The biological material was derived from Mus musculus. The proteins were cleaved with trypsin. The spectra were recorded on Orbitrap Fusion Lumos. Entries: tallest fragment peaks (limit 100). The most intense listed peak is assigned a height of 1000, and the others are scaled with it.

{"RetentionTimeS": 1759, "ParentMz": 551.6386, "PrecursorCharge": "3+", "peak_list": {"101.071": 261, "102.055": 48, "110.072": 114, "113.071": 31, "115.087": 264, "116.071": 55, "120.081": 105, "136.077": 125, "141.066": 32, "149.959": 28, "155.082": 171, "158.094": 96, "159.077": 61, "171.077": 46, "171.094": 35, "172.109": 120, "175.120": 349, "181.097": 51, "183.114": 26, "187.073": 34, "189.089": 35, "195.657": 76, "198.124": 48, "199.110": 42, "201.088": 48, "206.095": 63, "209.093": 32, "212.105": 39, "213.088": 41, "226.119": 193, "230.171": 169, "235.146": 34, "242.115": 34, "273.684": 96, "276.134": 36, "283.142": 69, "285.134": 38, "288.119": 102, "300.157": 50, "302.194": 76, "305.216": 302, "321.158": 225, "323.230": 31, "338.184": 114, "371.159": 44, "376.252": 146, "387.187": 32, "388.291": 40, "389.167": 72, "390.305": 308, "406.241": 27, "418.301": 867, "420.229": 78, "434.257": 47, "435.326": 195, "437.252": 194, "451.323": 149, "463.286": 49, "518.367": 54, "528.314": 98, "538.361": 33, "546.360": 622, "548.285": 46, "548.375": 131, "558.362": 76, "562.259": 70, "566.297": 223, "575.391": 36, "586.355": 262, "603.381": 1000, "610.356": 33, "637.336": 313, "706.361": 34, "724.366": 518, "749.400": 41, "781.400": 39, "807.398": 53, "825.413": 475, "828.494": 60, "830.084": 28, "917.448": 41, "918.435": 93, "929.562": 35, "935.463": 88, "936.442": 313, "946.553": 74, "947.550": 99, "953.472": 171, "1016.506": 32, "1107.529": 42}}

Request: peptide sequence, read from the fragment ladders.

Precursor (3+) at m/z 551.6386: neutral mass 1651.894 Da.

Here is the y series, read from the C-terminus and starting from water plus a proton (19.018):
y1 175.120: +156.102 = R
y2 338.184: +163.064 = Y
y3 437.252: +99.068 = V
y4 566.297: +129.045 = E
y5 637.336: +71.039 = A
y6 724.366: +87.030 = S
y7 825.413: +101.047 = T
y8 953.472: +128.059 = Q
Gap between the last y ion and the whole peptide (MH+): 699.43 = an open gap

b series, reading in from the N-terminus, initial value a proton (1.007):
b1 418.301: +417.294 = L/I with the terminal +304.21
b2 546.360: +128.059 = Q
b3 603.381: +57.021 = G
b5 828.494: +225.113 = maybe P + Q; order not shown

Joining the ladders at b 603.381 and y 953.472: 97.06 = P

The match is the peptide [TMTpro]-LQGPQTSAEVYR. Its calculated mass is 1651.885 Da. The mass differences alone cannot distinguish L from I.

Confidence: 0.99
Peak labels:
- immonium Q, 101.071
- immonium E, 102.055
- immonium Y, 136.077
- internal SA-H2O, 141.066
- internal GP, 155.082
- y1-NH3, 158.094
- internal SA, 159.077
- internal TS-H2O, 171.077
- y1, 175.120
- internal TS, 189.089
- internal PQ-CO, 198.124
- internal AE, 201.088
- internal PQ, 226.119
- internal QGP, 283.142
- internal SAE, 288.119
- internal AEV, 300.157
- tag ion, 305.216
- y2-NH3, 321.158
- y2, 338.184
- internal SAEV, 387.187
- internal TSAE, 389.167
- a1, 390.305
- b1, 418.301
- y3-NH3, 420.229
- y3, 437.252
- a2, 518.367
- b2, 546.360
- y4-H2O, 548.285
- y4, 566.297
- a3, 575.391
- b3-NH3, 586.355
- b3, 603.381
- y5, 637.336
- y6-H2O, 706.361
- y6, 724.366
- y7-H2O, 807.398
- y7, 825.413
- b5, 828.494
- y8-H2O, 935.463
- y8-NH3, 936.442
- y8, 953.472